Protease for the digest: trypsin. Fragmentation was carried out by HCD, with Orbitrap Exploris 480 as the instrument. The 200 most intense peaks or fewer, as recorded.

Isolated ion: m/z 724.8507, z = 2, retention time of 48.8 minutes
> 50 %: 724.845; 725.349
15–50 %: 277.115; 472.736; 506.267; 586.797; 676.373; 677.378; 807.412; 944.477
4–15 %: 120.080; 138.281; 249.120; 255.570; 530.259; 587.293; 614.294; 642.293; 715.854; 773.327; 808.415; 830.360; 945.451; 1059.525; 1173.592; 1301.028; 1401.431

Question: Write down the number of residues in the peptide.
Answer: 12 amino acid residues.

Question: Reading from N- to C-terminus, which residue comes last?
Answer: Arginine (R)

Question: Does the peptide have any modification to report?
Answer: Nope.

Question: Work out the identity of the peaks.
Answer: 506.267: y4; 676.373: y6; 807.412: y7; 944.477: y8; 472.736: y8++; 1059.525: y9; 530.259: y9++; 586.797: y10++; 277.115: b2; 642.293: b5; 773.327: b6; 830.360: b7; 249.120: a2; 614.294: a5; 715.854: precursor-H2O++; 120.080: imm(F); 587.293: y10++ isotope; 677.378: y6 isotope; 808.415: y7 isotope

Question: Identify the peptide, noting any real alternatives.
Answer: FELDHMGLPFSR 0.99

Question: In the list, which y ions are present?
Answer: y4, y6, y7, y8, y9 and y10.

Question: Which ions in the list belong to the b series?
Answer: b2, b5, b6 and b7.

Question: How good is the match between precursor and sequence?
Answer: The calculated m/z comes out at 724.8532, for an error of -3.4 ppm.